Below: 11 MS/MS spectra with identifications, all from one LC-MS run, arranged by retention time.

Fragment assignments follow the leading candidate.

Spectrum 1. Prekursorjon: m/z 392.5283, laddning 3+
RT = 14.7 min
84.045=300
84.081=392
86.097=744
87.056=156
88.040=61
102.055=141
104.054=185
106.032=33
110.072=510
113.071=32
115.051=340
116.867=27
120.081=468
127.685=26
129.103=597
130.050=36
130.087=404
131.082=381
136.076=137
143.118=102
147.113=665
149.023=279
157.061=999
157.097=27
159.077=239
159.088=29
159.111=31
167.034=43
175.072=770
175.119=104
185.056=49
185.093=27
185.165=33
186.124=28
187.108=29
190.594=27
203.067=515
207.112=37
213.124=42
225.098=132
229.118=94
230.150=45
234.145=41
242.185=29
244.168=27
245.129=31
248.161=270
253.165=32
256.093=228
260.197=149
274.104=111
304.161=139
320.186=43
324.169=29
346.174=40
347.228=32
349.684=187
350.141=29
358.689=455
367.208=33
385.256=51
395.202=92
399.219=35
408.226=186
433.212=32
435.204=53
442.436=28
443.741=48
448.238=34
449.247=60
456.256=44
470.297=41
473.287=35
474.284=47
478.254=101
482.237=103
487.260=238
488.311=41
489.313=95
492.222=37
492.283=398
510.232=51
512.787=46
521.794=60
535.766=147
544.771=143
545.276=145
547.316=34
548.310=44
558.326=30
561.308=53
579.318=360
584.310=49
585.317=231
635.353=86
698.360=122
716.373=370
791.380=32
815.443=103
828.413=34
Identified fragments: 147.113 = y1 +K, 248.161 = y2 +T, 492.283 = y4 +PF, 579.318 = y5 +S, 716.373 = y6 +H, 358.689 = y6²⁺, 815.443 = y7 +V, 408.226 = y7²⁺, 443.741 = y8²⁺ +A, 487.260 = y9²⁺ +S, 544.771 = y10²⁺ +D, 203.067 = b2 +SD, 129.103 = y1-H2O, 130.087 = y1-NH3, 230.150 = y2-H2O, 561.308 = y5-H2O, 698.360 = y6-H2O, 349.684 = y6-H2O²⁺, 399.219 = y7-H2O²⁺, 478.254 = y9-H2O²⁺, 535.766 = y10-H2O²⁺, 185.056 = b2-H2O, 175.072 = a2, 131.082 = int. SA-CO, 157.097 = int. SP-CO, 159.077 = int. SA, 185.093 = int. SP, 225.098 = int. HS, 245.129 = int. PF, 256.093 = int. DSA-H2O, 274.104 = int. DSA, 324.169 = int. VHS, 346.174 = int. PFT, 395.202 = int. SAVH, 433.212 = int. SPFT, 84.081 = imm(K-NH3), 88.040 = imm(D), 110.072 = imm(H), 120.081 = imm(F), 545.276 = y10²⁺+i
Putative peptide: SDSAVHSPFTK
Posterior probability: 99%
PTMs: none
Matched intensity: 61%
Cleavages seen: 9 of 10
Species: Homo sapiens

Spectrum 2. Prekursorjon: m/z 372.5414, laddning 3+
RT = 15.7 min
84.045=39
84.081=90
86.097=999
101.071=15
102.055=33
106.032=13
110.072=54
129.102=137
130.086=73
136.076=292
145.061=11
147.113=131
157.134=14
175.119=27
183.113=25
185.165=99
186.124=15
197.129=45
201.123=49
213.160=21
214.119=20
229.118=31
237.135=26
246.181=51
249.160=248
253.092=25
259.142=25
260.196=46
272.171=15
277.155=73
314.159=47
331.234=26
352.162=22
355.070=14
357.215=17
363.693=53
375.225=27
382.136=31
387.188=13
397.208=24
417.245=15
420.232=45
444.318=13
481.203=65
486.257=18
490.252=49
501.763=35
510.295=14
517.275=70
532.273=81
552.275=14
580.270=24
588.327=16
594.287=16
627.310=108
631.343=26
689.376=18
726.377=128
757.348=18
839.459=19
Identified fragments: 147.113 = y1 +K, 246.181 = y2 +V, 375.225 = y3 +E, 490.252 = y4 +D, 627.310 = y5 +H, 314.159 = y5²⁺, 726.377 = y6 +V, 363.693 = y6²⁺, 839.459 = y7 +I, 420.232 = y7²⁺, 501.763 = y8²⁺ +Y, 277.155 = b2 +IY, 129.102 = y1-H2O, 130.086 = y1-NH3, 357.215 = y3-H2O, 259.142 = b2-H2O, 249.160 = a2, 185.165 = int. IV-CO, 201.123 = int. EV-CO, 213.160 = int. IV, 229.118 = int. EV, 237.135 = int. VH, 253.092 = int. HD, 352.162 = int. VHD, 382.136 = int. HDE, 481.203 = int. VHDE, 84.045 = imm(E-H2O), 84.081 = imm(K-NH3), 86.097 = imm(L/I), 102.055 = imm(E), 110.072 = imm(H), 136.076 = imm(Y)
Putative peptide: IYIVHDEVK
Posterior probability: 99%
PTMs: none
Matched intensity: 83%
Cleavages seen: 8 of 8
Species: Homo sapiens

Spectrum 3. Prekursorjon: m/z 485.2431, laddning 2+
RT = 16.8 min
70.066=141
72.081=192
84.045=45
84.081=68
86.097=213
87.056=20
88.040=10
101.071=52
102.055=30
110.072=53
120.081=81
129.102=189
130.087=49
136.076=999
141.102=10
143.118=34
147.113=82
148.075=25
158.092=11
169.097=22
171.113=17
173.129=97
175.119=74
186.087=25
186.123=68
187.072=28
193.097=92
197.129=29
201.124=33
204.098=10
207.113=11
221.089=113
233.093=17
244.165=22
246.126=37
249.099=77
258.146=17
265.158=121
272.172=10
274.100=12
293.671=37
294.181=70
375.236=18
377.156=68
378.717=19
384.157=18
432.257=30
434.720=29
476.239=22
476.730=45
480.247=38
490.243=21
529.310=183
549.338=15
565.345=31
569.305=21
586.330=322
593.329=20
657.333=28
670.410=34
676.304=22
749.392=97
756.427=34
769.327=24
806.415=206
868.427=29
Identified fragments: 175.119 = y1 +R, 375.236 = y3 +SL, 432.257 = y4 +G, 529.310 = y5 +P, 265.158 = y5²⁺, 586.330 = y6 +G, 293.671 = y6²⁺, 749.392 = y7 +Y, 806.415 = y8 +G, 221.089 = b2 +YG, 384.157 = b3 +Y, 158.092 = y1-NH3, 569.305 = y6-NH3, 193.097 = a2, 476.239 = precursor-H2O²⁺, 476.730 = precursor-NH3²⁺, 173.129 = int. SL-CO, 201.124 = int. SL, 258.146 = int. GSL, 70.066 = imm(P), 86.097 = imm(L/I), 136.076 = imm(Y)
Putative peptide: YGYGPGSLR
Posterior probability: 99%
PTMs: none
Matched intensity: 62%
Cleavages seen: 7 of 8
Species: Homo sapiens

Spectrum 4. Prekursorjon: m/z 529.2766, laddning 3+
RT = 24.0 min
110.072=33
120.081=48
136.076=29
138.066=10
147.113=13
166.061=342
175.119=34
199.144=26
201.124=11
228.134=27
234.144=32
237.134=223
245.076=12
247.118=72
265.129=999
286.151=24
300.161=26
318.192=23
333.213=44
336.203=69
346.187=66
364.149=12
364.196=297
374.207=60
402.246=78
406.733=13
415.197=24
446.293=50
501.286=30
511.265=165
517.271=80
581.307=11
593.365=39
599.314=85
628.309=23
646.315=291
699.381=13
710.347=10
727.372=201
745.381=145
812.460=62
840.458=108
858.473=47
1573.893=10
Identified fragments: 175.119 = y1 +R, 402.246 = y3 +VQ, 517.271 = y4 +D, 646.315 = y5 +E, 745.381 = y6 +V, 858.473 = y7 +L, 286.151 = b2 +ER, 415.197 = b3 +E, 599.314 = b5 +IA, 300.161 = b5²⁺, 727.372 = b6 +Q, 840.458 = b7 +L, 628.309 = y5-H2O, 581.307 = b5-H2O, 710.347 = b6-NH3, 699.381 = a6, 812.460 = a7
Putative peptide: EREIAQLVEDVQR isolated at M+1
Posterior probability: 90%
PTMs: none
Matched intensity: 31%
Cleavages seen: 9 of 12
Species: Homo sapiens

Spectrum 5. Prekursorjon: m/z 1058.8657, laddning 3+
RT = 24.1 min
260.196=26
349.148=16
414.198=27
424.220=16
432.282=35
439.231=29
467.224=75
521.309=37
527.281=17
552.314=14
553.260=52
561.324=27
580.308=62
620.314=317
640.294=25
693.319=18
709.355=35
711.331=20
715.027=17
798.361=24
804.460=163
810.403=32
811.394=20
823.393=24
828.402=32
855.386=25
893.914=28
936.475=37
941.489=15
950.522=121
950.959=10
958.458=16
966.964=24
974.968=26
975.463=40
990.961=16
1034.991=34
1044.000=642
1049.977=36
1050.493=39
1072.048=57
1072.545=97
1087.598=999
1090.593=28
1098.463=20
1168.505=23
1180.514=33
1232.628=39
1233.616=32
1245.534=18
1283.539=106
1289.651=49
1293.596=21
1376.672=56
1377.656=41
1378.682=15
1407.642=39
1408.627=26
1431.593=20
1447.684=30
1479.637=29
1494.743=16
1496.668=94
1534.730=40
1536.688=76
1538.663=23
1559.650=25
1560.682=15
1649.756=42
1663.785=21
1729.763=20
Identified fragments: 260.196 = y2 +LK, 521.309 = y4 +NF, 804.460 = y7 +PSV, 1232.628 = y11, 1289.651 = y12 +G, 1376.672 = y13 +S, 1534.730 = y15 +SA, 1663.785 = y16 +E, 966.964 = y19²⁺ +PTA, 1044.000 = y21²⁺ +PG, 823.393 = y16-H2O²⁺, 958.458 = y19-NH3²⁺, 1034.991 = y21-H2O²⁺, 424.220 = int. PGPTA, 553.260 = int. PGPTAE
Putative peptide: PRPPRAGEARPGPTAESASGPSEDPSVNFLK
Posterior probability: 90%
PTMs: none
Matched intensity: 28%
Cleavages seen: 10 of 30
Species: Homo sapiens

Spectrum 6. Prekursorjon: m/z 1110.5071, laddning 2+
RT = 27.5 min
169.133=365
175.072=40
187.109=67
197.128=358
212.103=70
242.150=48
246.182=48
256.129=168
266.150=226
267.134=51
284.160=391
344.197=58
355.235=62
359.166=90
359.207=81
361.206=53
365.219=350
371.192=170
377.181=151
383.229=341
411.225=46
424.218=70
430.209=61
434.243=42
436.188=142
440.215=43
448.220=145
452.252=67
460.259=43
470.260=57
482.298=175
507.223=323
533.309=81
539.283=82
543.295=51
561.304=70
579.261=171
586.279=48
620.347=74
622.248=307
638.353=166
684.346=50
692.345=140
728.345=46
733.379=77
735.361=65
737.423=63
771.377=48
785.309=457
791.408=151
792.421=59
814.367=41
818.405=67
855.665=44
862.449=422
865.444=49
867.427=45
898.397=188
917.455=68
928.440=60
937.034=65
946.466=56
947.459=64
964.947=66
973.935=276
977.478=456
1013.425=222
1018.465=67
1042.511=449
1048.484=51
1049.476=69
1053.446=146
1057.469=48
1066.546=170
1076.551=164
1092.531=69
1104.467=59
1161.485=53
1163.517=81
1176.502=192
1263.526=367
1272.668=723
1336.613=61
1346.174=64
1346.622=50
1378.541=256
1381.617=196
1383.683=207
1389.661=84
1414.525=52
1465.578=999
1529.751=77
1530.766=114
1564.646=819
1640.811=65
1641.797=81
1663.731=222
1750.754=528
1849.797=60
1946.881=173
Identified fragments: 436.188 = y3 +C[+57.0215]EK, 507.223 = y4 +A, 622.248 = y5 +N[+0.9840], 785.309 = y6 +Y, 898.397 = y7 +I, 1013.425 = y8 +D, 1176.502 = y9 +Y, 1263.526 = y10 +S, 1378.541 = y11 +D, 1465.578 = y12 +S, 1564.646 = y13 +V, 1663.731 = y14 +V, 1750.754 = y15 +S, 1849.797 = y16 +V, 1946.881 = y17 +P, 973.935 = y17²⁺, 175.072 = b2 +SS, 371.192 = b4 +VP, 470.260 = b5 +V, 964.947 = y17-H2O²⁺, 256.129 = b3-H2O, 452.252 = b5-H2O, 539.283 = b6-H2O, 638.353 = b7-H2O, 737.423 = b8-H2O, 169.133 = int. VP-CO, 187.109 = int. SV, 197.128 = int. VP, 266.150 = int. SVP-H2O, 284.160 = int. SVP, 383.229 = int. SVPV, 482.298 = int. PVSVV
Putative peptide: SSVPVSVVSDSYDIYN[+0.9840]AC[+57.0215]EK
Posterior probability: 99%
PTMs: deamidation on N16 and carbamidomethylation on C18
Matched intensity: 53%
Cleavages seen: 16 of 19
Species: Homo sapiens

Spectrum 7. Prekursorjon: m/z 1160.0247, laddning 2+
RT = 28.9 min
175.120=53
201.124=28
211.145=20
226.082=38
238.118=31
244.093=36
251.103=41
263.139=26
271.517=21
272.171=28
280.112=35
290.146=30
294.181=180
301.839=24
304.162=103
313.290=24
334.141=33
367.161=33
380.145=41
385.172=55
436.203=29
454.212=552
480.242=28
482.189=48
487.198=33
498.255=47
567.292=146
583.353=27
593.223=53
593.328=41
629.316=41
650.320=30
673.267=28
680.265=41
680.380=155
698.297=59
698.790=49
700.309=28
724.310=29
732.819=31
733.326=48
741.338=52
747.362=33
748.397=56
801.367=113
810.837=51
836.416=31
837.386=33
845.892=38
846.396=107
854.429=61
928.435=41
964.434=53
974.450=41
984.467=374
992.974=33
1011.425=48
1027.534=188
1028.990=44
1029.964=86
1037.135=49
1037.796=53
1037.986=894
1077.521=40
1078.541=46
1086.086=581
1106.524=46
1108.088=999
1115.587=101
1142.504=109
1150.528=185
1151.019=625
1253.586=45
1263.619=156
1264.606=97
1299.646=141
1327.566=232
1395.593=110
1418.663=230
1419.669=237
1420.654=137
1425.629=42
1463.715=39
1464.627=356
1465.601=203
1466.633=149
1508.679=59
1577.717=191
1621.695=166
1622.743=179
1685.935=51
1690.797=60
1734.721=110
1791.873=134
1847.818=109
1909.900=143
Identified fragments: 294.181 = y2 +FK, 454.212 = y3 +C[+57.0215], 567.292 = y4 +I, 680.380 = y5 +L, 1327.566 = y10, 1464.627 = y11 +H, 732.819 = y11²⁺, 1577.717 = y12 +L, 1690.797 = y13 +L, 845.892 = y13²⁺, 1037.986 = y17²⁺, 244.093 = b2 +QD, 741.338 = b7, 854.429 = b8 +L, 436.203 = y3-H2O, 1028.990 = y17-H2O²⁺, 226.082 = b2-H2O, 482.189 = b5-NH3, 724.310 = b7-NH3, 836.416 = b8-H2O, 974.450 = b9-NH3, 810.837 = b14-H2O²⁺, 1734.721 = b15-NH3, 1847.818 = b16-NH3, 1150.528 = precursor-H2O²⁺, 1151.019 = precursor-NH3²⁺, 385.172 = int. PGTE, 498.255 = int. PGTEL, 733.326 = y11²⁺+i, 846.396 = y13²⁺+i
Putative peptide: QDPGTELLHC[+57.0215]ENEDLIC[+57.0215]FK isolated at M+1
Posterior probability: 90%
PTMs: carbamidomethylation on C10 and carbamidomethylation on C17
Matched intensity: 42%
Cleavages seen: 9 of 18
Species: Homo sapiens

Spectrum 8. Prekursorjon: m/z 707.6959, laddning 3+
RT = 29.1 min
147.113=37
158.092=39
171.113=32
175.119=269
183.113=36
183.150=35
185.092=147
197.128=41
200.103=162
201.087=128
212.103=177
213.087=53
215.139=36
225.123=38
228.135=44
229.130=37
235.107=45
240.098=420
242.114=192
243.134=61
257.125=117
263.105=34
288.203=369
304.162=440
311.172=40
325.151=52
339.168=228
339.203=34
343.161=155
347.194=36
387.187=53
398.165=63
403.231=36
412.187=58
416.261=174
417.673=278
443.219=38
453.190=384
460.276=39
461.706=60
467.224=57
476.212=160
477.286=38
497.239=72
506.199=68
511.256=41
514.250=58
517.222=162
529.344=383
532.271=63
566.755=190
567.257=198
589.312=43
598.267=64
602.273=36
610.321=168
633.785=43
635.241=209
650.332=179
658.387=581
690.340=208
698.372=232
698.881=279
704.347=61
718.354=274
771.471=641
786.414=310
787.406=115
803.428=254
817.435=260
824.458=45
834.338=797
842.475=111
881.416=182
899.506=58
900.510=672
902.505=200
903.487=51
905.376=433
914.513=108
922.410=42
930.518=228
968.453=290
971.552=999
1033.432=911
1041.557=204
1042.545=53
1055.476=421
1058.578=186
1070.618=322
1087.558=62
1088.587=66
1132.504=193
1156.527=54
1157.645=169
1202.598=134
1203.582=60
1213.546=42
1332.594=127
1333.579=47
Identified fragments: 175.119 = y1 +R, 288.203 = y2 +L, 416.261 = y3 +Q, 529.344 = y4 +L, 658.387 = y5 +E, 771.471 = y6 +L, 900.510 = y7 +E, 971.552 = y8 +A, 1070.618 = y9 +V, 461.706 = b8²⁺, 158.092 = y1-NH3, 240.098 = b2-H2O, 506.199 = b4-NH3, 635.241 = b5-NH3, 834.338 = b7-NH3, 417.673 = b7-NH3²⁺, 905.376 = b8-NH3, 453.190 = b8-NH3²⁺, 1033.432 = b9-NH3, 517.222 = b9-NH3²⁺, 1132.504 = b10-NH3, 566.755 = b10-NH3²⁺, 602.273 = b11-NH3²⁺, 171.113 = int. VA, 200.103 = int. AQ, 201.087 = int. EA, 215.139 = int. EL-CO, 225.123 = int. EL-H2O, 228.135 = int. QV, 243.134 = int. EL, 567.257 = b10-NH3²⁺+i
Putative peptide: QEQHEAQAQVAELELQLR isolated at M+1
Posterior probability: 90%
PTMs: none
Matched intensity: 53%
Cleavages seen: 10 of 17
Species: Homo sapiens

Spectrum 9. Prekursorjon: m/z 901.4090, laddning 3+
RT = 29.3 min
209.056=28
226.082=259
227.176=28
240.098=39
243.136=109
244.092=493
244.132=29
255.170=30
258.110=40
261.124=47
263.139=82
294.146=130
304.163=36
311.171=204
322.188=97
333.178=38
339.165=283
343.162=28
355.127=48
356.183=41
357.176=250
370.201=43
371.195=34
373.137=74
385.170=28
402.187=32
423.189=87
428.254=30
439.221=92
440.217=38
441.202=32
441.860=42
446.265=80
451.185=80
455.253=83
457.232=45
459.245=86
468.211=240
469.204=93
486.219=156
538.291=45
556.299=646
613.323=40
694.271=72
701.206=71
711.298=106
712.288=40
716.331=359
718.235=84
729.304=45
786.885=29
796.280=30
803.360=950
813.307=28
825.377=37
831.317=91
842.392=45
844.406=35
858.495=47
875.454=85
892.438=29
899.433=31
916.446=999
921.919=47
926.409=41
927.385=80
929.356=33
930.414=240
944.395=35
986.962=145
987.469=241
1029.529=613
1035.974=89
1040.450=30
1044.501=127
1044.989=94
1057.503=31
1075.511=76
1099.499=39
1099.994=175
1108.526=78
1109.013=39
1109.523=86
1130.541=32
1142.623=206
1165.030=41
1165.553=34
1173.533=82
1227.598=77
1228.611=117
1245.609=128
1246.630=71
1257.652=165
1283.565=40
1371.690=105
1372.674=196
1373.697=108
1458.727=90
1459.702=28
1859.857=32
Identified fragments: 322.188 = y2 +FR, 459.245 = y3 +H, 556.299 = y4 +P, 716.331 = y5 +C[+57.0215], 803.360 = y6 +S, 402.187 = y6²⁺, 916.446 = y7 +L, 1029.529 = y8 +L, 1142.623 = y9 +L, 1257.652 = y10 +D, 1371.690 = y11 +N, 1458.727 = y12 +S, 786.885 = y13²⁺ +N, 844.406 = y14²⁺ +D, 1859.857 = y16 +GD, 930.414 = y16²⁺, 986.962 = y17²⁺ +L, 1108.526 = y19²⁺ +QD, 244.092 = b2 +EN, 357.176 = b3 +L, 486.219 = b4 +E, 729.304 = b6 +QD, 842.392 = b7 +L, 538.291 = y4-H2O, 899.433 = y7-NH3, 921.919 = y16-NH3²⁺, 1035.974 = y18-NH3²⁺, 1099.499 = y19-H2O²⁺, 1099.994 = y19-NH3²⁺, 226.082 = b2-H2O, 339.165 = b3-H2O, 468.211 = b4-H2O, 711.298 = b6-H2O, 712.288 = b6-NH3, 825.377 = b7-NH3, 227.176 = int. LL, 240.098 = int. EQ-H2O, 243.136 = int. LE, 258.110 = int. EQ, 343.162 = int. NDL, 355.127 = int. EQD-H2O, 371.195 = int. LEQ, 373.137 = int. EQD, 987.469 = y17²⁺+i
Putative peptide: ENLEQDLGDDNSNDLLLSC[+57.0215]PHFR isolated at M+1
Posterior probability: 90%
PTMs: carbamidomethylation on C19
Matched intensity: 68%
Cleavages seen: 18 of 22
Species: Homo sapiens

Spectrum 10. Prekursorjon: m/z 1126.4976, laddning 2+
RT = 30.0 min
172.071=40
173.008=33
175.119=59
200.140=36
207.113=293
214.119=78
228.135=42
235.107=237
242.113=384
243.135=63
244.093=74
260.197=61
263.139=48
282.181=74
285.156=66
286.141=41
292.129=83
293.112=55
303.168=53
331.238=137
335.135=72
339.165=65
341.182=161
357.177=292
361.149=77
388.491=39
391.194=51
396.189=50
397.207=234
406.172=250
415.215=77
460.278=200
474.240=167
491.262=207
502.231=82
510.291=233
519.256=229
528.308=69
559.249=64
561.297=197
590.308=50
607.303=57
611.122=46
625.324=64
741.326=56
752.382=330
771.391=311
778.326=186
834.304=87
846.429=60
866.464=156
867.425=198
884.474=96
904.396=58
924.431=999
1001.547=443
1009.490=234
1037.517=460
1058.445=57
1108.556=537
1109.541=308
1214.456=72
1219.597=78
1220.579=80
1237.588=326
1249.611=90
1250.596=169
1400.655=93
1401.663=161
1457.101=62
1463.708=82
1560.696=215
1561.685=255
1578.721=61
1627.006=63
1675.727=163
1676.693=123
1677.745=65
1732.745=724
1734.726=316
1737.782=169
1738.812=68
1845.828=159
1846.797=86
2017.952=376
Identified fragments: 260.197 = y2 +IK, 331.238 = y3 +A, 460.278 = y4 +E, 752.382 = y6 +YE, 924.431 = y8 +GD, 1037.517 = y9 +L, 1108.556 = y10 +A, 1237.588 = y11 +E, 1400.655 = y12 +Y, 1560.696 = y13 +C[+57.0215], 1675.727 = y14 +D, 1732.745 = y15 +G, 1845.828 = y16 +L, 235.107 = b2 +AY, 292.129 = b3 +G, 406.172 = b4 +N, 519.256 = b5 +L, 1219.597 = y11-H2O, 1220.579 = y11-NH3, 502.231 = b5-NH3, 559.249 = b6-NH3, 834.304 = b8-NH3, 207.113 = a2, 491.262 = a5, 172.071 = int. GN, 200.140 = int. NL-CO, 228.135 = int. NL, 285.156 = int. GNL, 286.141 = int. LGD, 293.112 = int. YE, 335.135 = int. YGN, 357.177 = int. ALGD, 1401.663 = y12+i
Putative peptide: AYGNLGDC[+57.0215]YEALGDYEEAIK isolated at M+1
Posterior probability: 90%
PTMs: carbamidomethylation on C8
Matched intensity: 51%
Cleavages seen: 15 of 19
Species: Homo sapiens

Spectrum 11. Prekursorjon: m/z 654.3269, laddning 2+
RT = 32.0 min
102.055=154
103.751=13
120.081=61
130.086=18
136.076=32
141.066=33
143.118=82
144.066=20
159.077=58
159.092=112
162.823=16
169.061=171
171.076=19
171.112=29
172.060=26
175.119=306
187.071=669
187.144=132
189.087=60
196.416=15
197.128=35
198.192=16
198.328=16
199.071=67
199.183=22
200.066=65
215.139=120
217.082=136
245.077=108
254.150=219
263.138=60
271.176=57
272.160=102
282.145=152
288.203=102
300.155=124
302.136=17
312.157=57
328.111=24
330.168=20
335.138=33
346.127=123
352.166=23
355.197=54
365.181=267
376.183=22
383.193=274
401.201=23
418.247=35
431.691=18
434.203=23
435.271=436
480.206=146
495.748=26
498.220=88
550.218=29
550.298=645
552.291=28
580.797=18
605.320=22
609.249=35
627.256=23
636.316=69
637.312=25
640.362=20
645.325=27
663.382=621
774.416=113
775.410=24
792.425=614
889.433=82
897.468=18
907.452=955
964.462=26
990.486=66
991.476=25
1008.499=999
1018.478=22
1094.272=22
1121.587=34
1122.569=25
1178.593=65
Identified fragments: 175.119 = y1 +R, 288.203 = y2 +L, 435.271 = y3 +F, 550.298 = y4 +N[+0.9840], 663.382 = y5 +I, 792.425 = y6 +E, 907.452 = y7 +D, 1008.499 = y8 +T, 1121.587 = y9 +L, 187.071 = b2 +EG, 300.155 = b3 +L, 401.201 = b4 +T, 271.176 = y2-NH3, 418.247 = y3-NH3, 774.416 = y6-H2O, 889.433 = y7-H2O, 990.486 = y8-H2O, 991.476 = y8-NH3, 495.748 = y8-H2O²⁺, 552.291 = y9-H2O²⁺, 580.797 = y10-H2O²⁺, 169.061 = b2-H2O, 282.145 = b3-H2O, 383.193 = b4-H2O, 498.220 = b5-H2O, 627.256 = b6-H2O, 102.055 = a1, 159.077 = a2, 272.160 = a3, 645.325 = precursor-H2O²⁺, 143.118 = int. GL-CO, 171.112 = int. GL, 187.144 = int. LT-CO, 189.087 = int. TD-CO, 197.128 = int. LT-H2O, 199.071 = int. TD-H2O, 215.139 = int. LT, 217.082 = int. TD, 245.077 = int. DE, 312.157 = int. LTD-H2O, 330.168 = int. LTD, 346.127 = int. TDE, 120.081 = imm(F)
Putative peptide: EGLTDEIN[+0.9840]FLR
Posterior probability: 99%
PTMs: deamidation on N8
Matched intensity: 82%
Cleavages seen: 9 of 10
Species: Homo sapiens

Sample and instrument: Sampled organism(s): Homo sapiens. Recorded for this sample: run type: fraction series; strain: MHCC97H; material: cells; health: hepatocellular carcinoma; method: Q Exactive, data-dependent LC-MS/MS; fraction: fraction 24. Fragmentation technique: HCD.